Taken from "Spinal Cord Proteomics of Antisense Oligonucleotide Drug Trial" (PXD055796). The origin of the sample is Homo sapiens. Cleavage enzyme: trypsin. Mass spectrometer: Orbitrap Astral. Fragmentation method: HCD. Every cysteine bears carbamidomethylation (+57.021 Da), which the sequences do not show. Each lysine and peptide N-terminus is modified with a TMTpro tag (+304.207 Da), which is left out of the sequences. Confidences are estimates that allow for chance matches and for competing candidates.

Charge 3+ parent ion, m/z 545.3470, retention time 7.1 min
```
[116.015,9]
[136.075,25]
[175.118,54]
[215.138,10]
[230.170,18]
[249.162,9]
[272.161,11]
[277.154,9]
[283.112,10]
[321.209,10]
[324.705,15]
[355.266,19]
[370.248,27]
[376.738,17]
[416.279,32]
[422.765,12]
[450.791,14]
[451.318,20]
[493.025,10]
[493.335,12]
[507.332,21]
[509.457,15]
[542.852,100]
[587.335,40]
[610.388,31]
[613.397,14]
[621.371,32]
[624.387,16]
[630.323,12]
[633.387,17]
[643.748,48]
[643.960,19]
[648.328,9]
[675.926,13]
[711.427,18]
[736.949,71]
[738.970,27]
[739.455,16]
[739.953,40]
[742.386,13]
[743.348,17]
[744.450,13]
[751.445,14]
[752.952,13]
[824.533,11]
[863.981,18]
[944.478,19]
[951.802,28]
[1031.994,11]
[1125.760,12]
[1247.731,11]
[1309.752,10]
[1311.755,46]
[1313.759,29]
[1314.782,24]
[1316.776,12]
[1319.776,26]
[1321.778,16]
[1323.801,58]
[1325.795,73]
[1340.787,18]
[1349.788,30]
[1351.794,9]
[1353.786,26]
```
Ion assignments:
m/z 175.118: y1 +R
m/z 621.371: y5
m/z 450.791: b2^2 +KY
m/z 507.332: b3^2 +I
m/z 542.852: b4^2 +A
m/z 624.387: b5^2 +Y
m/z 370.248: y3-NH3
m/z 136.075: immonium Y
Sequence: KYIAYLVR (98%)
PTMs: only the fixed ones; Elemental formula: C66[13C]14H130N14[15N]4O17; Monoisotopic mass: 1633.0212 Da; From protein: Collagen alpha-3(VI) chain (COL6A3, P12111); Species: Homo sapiens